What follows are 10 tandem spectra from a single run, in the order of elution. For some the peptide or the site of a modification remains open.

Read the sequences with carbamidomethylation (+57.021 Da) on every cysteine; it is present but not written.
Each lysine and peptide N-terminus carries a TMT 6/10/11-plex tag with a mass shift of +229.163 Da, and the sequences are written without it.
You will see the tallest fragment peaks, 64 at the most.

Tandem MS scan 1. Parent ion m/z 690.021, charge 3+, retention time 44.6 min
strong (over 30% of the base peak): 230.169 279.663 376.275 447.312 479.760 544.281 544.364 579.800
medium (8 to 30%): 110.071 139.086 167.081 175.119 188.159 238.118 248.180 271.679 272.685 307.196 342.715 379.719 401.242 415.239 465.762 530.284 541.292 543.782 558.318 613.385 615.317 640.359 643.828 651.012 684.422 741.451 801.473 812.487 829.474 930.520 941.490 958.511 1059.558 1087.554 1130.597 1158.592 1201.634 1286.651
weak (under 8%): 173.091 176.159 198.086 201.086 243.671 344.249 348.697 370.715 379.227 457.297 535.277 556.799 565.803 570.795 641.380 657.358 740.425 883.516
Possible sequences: not identified

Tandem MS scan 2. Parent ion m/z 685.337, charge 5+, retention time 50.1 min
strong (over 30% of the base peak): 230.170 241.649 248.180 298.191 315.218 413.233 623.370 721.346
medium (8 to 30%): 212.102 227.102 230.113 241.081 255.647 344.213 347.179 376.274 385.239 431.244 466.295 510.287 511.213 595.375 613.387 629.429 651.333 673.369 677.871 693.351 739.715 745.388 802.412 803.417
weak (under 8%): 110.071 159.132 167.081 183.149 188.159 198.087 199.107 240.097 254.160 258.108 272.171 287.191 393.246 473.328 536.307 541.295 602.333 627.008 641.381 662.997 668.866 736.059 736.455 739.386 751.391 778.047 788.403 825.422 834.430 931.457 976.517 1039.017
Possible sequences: unassigned

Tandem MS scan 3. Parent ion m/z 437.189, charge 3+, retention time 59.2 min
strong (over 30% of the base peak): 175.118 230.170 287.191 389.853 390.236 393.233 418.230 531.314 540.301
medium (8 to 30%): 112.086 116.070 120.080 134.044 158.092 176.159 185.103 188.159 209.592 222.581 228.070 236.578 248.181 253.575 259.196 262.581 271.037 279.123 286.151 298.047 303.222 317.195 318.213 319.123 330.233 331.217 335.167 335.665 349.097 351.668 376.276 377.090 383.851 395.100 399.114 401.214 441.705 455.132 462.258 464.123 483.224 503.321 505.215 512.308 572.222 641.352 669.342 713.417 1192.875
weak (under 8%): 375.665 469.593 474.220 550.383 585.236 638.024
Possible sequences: unidentified

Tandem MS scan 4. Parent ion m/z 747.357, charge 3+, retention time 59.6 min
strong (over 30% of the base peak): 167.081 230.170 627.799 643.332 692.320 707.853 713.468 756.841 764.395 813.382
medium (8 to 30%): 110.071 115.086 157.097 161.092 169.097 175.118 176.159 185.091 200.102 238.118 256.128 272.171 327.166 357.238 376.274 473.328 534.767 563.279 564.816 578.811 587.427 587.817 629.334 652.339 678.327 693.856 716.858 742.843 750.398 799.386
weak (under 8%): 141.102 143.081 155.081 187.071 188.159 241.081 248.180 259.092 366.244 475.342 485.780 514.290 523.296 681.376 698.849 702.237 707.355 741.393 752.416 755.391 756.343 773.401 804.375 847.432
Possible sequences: unknown

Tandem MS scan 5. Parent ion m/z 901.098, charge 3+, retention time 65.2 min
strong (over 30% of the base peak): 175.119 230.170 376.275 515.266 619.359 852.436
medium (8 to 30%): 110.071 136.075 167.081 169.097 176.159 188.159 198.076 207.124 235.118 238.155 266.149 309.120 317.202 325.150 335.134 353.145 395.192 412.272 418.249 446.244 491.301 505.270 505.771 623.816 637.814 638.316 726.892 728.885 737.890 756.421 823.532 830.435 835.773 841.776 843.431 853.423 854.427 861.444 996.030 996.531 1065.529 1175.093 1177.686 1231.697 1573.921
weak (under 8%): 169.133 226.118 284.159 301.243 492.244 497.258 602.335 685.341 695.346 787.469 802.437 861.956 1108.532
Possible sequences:
1) SES[Phospho]PFRETEPLVS[Phospho]PHQDK (confidence 85%)
2) anything else (confidence 15%)
Ion assignments:
immonium H: 110.071
cleaved tag: 230.170
b1: 317.202
y1: 376.275
a2: 418.249
b2: 446.244
y2: 491.301
b3-H3PO4: 515.266
y3-NH3: 602.335
y3: 619.359
b9-H3PO4^2: 637.814
b9-H3PO4^2 isotope: 638.316
y4: 756.421
y15-H3PO4^2: 996.030
y15-H3PO4^2 isotope: 996.531
y9-H3PO4: 1231.697

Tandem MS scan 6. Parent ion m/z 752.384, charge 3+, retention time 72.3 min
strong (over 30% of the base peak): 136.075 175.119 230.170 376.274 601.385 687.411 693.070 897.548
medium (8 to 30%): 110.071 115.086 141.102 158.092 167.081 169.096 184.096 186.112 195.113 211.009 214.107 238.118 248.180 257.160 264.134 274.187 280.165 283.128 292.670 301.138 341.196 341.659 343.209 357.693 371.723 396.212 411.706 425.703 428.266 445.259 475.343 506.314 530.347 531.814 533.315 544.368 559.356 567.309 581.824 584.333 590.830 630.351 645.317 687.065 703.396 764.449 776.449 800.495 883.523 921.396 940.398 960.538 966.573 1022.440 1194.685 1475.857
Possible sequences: unassigned

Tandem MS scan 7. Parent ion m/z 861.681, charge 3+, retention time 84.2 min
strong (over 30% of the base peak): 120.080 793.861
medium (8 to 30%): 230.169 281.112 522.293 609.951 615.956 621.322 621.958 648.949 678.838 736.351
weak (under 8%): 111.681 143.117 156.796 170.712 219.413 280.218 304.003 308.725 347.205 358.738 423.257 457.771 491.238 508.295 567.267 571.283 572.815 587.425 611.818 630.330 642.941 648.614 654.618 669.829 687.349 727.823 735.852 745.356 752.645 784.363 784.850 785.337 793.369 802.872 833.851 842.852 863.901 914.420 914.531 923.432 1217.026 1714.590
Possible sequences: no peptide assigned

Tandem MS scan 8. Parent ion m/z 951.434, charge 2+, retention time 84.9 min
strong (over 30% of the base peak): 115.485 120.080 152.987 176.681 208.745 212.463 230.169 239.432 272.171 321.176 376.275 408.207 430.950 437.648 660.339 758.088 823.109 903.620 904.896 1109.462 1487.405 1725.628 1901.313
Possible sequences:
1) ISDDTPLEMMTS[Phospho]PR (confidence 35%)
2) ISDDT[Phospho]PLEMMTSPR (confidence 20%)
3) anything else (confidence 45%)
Ion assignments (first sequence):
cleaved tag: 230.169
y2: 272.171
b4: 660.339

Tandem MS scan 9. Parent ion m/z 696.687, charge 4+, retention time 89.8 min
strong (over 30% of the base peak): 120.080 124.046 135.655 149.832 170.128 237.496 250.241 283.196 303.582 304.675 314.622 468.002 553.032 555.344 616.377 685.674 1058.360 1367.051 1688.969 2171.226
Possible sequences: unassigned

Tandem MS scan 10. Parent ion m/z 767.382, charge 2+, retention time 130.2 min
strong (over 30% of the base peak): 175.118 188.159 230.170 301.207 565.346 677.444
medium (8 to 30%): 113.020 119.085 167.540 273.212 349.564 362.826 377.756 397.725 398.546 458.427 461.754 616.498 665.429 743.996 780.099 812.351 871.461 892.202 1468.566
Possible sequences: not identified

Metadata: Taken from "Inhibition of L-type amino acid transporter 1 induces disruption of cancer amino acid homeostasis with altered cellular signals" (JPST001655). Species sampled: Homo sapiens. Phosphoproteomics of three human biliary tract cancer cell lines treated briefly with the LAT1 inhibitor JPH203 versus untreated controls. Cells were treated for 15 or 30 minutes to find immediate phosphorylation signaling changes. Proteins were proteolysed with trypsin. Instrument for these spectra: Q Exactive.